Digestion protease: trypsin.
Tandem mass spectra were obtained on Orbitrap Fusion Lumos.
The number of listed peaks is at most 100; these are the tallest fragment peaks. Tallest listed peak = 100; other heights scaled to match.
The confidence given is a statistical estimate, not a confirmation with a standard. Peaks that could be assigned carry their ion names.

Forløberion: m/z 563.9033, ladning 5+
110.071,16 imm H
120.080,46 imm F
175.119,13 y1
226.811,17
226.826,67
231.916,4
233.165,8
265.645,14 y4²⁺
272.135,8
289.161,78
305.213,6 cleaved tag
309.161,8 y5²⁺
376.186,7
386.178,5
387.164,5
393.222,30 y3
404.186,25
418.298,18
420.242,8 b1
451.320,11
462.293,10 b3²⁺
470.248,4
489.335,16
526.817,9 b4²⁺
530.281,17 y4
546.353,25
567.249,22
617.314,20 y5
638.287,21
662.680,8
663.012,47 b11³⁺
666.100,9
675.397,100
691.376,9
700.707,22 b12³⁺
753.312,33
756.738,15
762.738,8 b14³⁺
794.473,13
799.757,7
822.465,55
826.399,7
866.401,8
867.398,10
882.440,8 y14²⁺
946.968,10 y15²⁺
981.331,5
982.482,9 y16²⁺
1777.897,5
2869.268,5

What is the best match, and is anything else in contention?
(tmtpro)-N(deam)K(tmtpro)AELDEYREELVSHFAR
Match confidence: confident
Could also be: none

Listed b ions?
b1, b3, b4, b11, b12 and b14.

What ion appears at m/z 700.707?
The identity of the m/z 700.707 peak is b12³⁺: the first 12 residues (NKAELDEYREEL), charge 3+.

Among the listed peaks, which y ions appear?
y1, y3, y4, y5, y14, y15 and y16.

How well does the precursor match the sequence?
With a calculated m/z of 563.9032, the error comes to +0.1 ppm.